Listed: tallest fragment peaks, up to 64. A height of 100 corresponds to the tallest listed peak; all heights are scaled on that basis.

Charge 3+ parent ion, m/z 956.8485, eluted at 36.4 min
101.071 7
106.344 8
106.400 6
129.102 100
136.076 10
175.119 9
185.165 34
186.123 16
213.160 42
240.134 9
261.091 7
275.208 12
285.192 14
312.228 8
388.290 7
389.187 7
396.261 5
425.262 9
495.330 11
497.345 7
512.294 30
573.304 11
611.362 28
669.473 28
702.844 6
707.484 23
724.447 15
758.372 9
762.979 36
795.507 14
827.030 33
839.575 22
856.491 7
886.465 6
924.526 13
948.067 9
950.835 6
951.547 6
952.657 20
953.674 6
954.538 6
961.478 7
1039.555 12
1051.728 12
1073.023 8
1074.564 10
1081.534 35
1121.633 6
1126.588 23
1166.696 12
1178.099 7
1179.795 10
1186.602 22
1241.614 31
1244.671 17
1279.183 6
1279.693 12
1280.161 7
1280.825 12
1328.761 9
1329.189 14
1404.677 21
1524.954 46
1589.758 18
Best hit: IVVGKPIPFSQLGQYDSDEAIVSHLR
Confidence: near certain
Competing matches: -
Molecular formula: C130H206N34O39
Calculated mass: 2867.5181 Da
Precursor mass error: +1.9 ppm
Explained intensity: 46%
Bonds covered: 16 of 25
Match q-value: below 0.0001
Protein's organism: Akkermansia muciniphila
Order not fixed by the main ion series: I1-V2, G4-K5, P6-I7, P8-Q11, G13-Q14, E19-A20, H24-L25
Assignments:
101.071 7 immonium Q
106.344 8 ?
106.400 6 ?
129.102 100 ?
136.076 10 immonium Y
175.119 9 y1
185.165 34 a2
186.123 16 int. GK
213.160 42 b2
240.134 9 ?
261.091 7 ?
275.208 12 ?
285.192 14 int. VGK
312.228 8 b3
388.290 7 ?
389.187 7 ?
396.261 5 int. GKPI
425.262 9 y3
495.330 11 ?
497.345 7 b5
512.294 30 y4
573.304 11 int. PFSQL
611.362 28 y5
669.473 28 ?
702.844 6 y12++
707.484 23 b7
724.447 15 y6
758.372 9 ?
762.979 36 ?
795.507 14 ?
827.030 33 ?
839.575 22 ?
856.491 7 ?
886.465 6 ?
924.526 13 y8
948.067 9 ?
950.835 6 ?
951.547 6 ?
952.657 20 ?
953.674 6 ?
954.538 6 ?
961.478 7 ?
1039.555 12 y9
1051.728 12 ?
1073.023 8 y19-NH3++
1074.564 10 ?
1081.534 35 y19++
1121.633 6 ?
1126.588 23 y10
1166.696 12 b11
1178.099 7 ?
1179.795 10 ?
1186.602 22 y21++
1241.614 31 y11
1244.671 17 ?
1279.183 6 ?
1279.693 12 ?
1280.161 7 ?
1280.825 12 ?
1328.761 9 ?
1329.189 14 ?
1404.677 21 y12
1524.954 46 ?
1589.758 18 y14
Probably mixed in: MEKPFTQVLGLPALLKK/2 at m/z 957.07, with 261.091 is b2, 275.208 is y2, 388.290 is y3, 389.187 is b3, 839.575 is y8, 952.657 is y9, 961.478 is b8, 1051.728 is y10, 1074.564 is b9, 1244.671 is b11, 1280.825 is y12, 1524.954 is y14

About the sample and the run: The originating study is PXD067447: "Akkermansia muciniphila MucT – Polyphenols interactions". Sample source (organism): Akkermansia muciniphila ATCC BAA-835. Sample conditions: strain: MucT (ATCC BAA-835); material: cells; medium: basal medium; treatment: vehicle control; time: 12 h. Enzyme: trypsin. Mass spectrometer: Orbitrap Exploris 480. Fragmentation method: HCD.